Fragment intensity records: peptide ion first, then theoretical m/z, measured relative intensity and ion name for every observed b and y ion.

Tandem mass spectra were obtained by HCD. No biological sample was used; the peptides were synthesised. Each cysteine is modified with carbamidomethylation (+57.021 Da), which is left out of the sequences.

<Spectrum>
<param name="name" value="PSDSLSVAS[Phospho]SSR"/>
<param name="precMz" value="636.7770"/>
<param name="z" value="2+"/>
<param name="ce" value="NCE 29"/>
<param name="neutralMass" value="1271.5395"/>
<masses>175.119 185.092 262.151 300.119 387.151 500.235 686.287 757.373 773.319 886.403 973.435 1088.462 1175.494</masses>
<heights>40.0 68.0 59.0 83.0 70.0 50.0 16.0 21.0 100.0 32.0 27.0 38.0 37.0</heights>
<ann>"y1" "b2" "y2" "b3" "b4" "b5" "y6" "b8" "y7" "y8" "y9" "y10" "y11"</ann>
</Spectrum>

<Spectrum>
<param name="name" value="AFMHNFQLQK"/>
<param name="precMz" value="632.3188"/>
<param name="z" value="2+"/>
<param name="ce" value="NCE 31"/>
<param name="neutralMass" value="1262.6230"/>
<masses>147.113 219.113 275.171 388.255 438.695 457.746 487.212 523.266 601.255 663.382 748.324 777.425 876.382 914.484 989.466 1045.525 1117.525</masses>
<heights>96.0 85.0 39.0 37.0 12.0 89.0 42.0 74.0 34.0 44.0 42.0 100.0 96.0 91.0 63.0 55.0 35.0</heights>
<ann>"y1" "b2" "y2" "y3" "b7++" "y7++" "b4" "y8++" "b5" "y5" "b6" "y6" "b7" "y7" "b8" "y8" "b9"</ann>
</Spectrum>

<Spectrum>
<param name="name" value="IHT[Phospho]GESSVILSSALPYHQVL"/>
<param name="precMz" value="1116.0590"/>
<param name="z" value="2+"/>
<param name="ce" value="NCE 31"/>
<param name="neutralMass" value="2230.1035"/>
<masses>251.150 432.164 496.288 618.228 756.404 869.488 891.361 1000.977 1004.445 1027.557 1050.512 1059.517 1114.589 1117.529 1227.673 1340.757 1475.714</masses>
<heights>77.0 12.0 28.0 23.0 100.0 16.0 14.0 17.0 32.0 12.0 18.0 15.0 27.0 24.0 24.0 22.0 27.0</heights>
<ann>"b2" "b3" "y4" "b5" "y6" "y7" "b8" "b18++" "b9" "y9" "b19++" "y19++" "y10" "b10" "y11" "y12" "b14"</ann>
</Spectrum>

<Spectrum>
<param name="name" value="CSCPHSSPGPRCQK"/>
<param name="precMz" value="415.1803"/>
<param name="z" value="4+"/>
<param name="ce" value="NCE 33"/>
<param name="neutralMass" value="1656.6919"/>
<masses>147.113 248.070 365.126 385.189 408.642 417.540 421.719 470.884 499.894 508.751 577.280 625.807 688.356 745.377 842.430 929.462 1016.494</masses>
<heights>17.0 43.0 6.0 83.0 6.0 100.0 84.0 19.0 9.0 66.0 69.0 80.0 8.0 14.0 32.0 21.0 43.0</heights>
<ann>"y1" "b2" "b6++" "y10+++" "b7++" "y11+++" "y7++" "y12+++" "y13+++" "y9++" "y10++" "y11++" "y5" "y6" "y7" "y8" "y9"</ann>
</Spectrum>

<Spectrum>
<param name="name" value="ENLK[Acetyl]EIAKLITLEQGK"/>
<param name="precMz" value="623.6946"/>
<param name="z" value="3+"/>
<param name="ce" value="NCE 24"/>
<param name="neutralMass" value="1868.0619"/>
<masses>204.134 244.093 332.193 338.187 357.177 394.729 461.235 484.774 515.319 541.316 550.837 574.320 597.858 607.379 648.382 671.901 675.367 756.953 769.409 788.451 813.495 840.446 861.985 870.517 901.535 968.541 1029.630 1081.625</masses>
<heights>2.0 10.0 6.0 8.0 2.0 6.0 14.0 7.0 11.0 12.0 14.0 20.0 5.0 14.0 1.0 49.0 100.0 50.0 2.0 26.0 40.0 5.0 1.0 6.0 9.0 5.0 1.0 7.0</heights>
<ann>"y2" "b2" "y3" "y6++" "b3" "y7++" "y4" "b8++" "y9++" "b9++" "y10++" "y5" "b10++" "y11++" "b11++" "y12++" "y6" "y13++" "b6" "y7" "y14++" "b7" "b15++" "y15++" "y8" "b8" "y9" "b9"</ann>
</Spectrum>

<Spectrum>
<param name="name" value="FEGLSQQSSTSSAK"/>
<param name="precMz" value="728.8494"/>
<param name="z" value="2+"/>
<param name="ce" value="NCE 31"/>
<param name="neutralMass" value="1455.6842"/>
<masses>147.113 218.150 277.118 305.182 334.140 392.214 493.262 505.741 580.294 667.326 795.384 923.443 1010.475 1123.559 1180.580</masses>
<heights>23.0 7.0 57.0 12.0 73.0 15.0 12.0 9.0 17.0 56.0 42.0 28.0 100.0 11.0 55.0</heights>
<ann>"y1" "y2" "b2" "y3" "b3" "y4" "y5" "y10++" "y6" "y7" "y8" "y9" "y10" "y11" "y12"</ann>
</Spectrum>

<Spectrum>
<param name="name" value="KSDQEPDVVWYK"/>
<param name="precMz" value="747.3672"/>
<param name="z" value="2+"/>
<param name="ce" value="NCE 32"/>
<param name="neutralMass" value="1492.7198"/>
<masses>147.113 216.134 310.176 331.161 400.675 450.209 453.740 459.220 496.255 499.743 588.262 592.783 595.324 685.315 694.392 800.342 809.419 899.411 906.472 998.479 1035.515 1163.573 1184.558 1278.600 1347.622 1365.632</masses>
<heights>50.0 11.1 100.0 22.2 1.1 3.3 1.1 6.7 75.5 2.2 27.8 5.6 23.3 2.2 16.7 24.4 3.3 33.3 47.8 63.3 7.8 5.6 23.3 8.9 6.7 18.9</heights>
<ann>"y1" "b2" "y2" "b3" "b7++" "b8++" "y7++" "b4" "y3" "b9++" "b5" "b10++" "y4" "b6" "y5" "b7" "y6" "b8" "y7" "b9" "y8" "y9" "b10" "y10" "b11" "y11"</ann>
</Spectrum>

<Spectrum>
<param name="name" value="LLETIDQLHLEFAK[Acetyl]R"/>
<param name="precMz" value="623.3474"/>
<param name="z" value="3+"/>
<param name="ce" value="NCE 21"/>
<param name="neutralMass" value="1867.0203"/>
<masses>227.175 356.218 457.266 471.761 528.303 563.330 592.333 649.846 692.373 706.388 756.912 813.435 821.433 877.975 942.516</masses>
<heights>21.0 4.0 2.0 1.0 2.0 1.0 2.0 16.0 1.0 12.0 31.0 15.0 100.0 12.0 1.0</heights>
<ann>"b2" "b3" "b4" "y7++" "y8++" "y4" "y9++" "y10++" "y5" "y11++" "y12++" "b7" "y13++" "y14++" "y7"</ann>
</Spectrum>